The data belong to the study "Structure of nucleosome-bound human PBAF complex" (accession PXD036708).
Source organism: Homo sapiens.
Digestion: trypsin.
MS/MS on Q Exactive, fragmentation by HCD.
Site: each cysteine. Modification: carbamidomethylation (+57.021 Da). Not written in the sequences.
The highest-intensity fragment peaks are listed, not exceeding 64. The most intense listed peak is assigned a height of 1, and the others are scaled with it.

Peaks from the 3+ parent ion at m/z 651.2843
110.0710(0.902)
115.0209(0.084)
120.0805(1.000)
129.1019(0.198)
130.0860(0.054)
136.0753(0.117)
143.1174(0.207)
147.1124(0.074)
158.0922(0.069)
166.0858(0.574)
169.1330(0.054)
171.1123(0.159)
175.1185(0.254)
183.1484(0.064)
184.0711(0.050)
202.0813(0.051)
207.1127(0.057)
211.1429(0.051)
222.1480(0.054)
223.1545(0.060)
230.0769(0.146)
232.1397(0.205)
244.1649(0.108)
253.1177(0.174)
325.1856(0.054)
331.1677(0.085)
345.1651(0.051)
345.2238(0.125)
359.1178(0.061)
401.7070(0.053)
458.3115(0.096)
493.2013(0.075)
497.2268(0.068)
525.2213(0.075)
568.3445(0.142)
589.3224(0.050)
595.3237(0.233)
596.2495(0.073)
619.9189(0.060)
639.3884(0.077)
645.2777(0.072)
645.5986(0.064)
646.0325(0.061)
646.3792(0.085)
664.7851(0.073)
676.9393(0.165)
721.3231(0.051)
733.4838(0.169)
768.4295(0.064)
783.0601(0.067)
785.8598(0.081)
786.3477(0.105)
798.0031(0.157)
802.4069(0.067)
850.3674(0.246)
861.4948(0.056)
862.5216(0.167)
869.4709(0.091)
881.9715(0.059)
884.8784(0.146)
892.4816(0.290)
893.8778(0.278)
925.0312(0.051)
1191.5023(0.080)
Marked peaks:
| m/z | ion |
|---|---|
| 166.0858 | y_1 +F |
| 253.1177 | y_2 +S |
| 525.2213 | b_4 |
| 1191.5023 | b_9 |
| 596.2495 | b_9++ |
| 664.7851 | b_10++ +H |
| 721.3231 | b_11++ +I |
| 850.3674 | b_13++ +EE |
| 893.8778 | b_14++ +S |
| 884.8784 | b_14-H2O++ |
| 497.2268 | a_4 |
| 645.2777 | prec-H2O+++ |
| 110.0710 | imm. H |
| 120.0805 | imm. F |
| 136.0753 | imm. Y |
Proposed peptides:
1. ICNHPYMFQHIEESF (prob. 99%)
Mods: only the fixed ones | Calculated mass: 1950.8393 Da | Precursor error: -4.2 ppm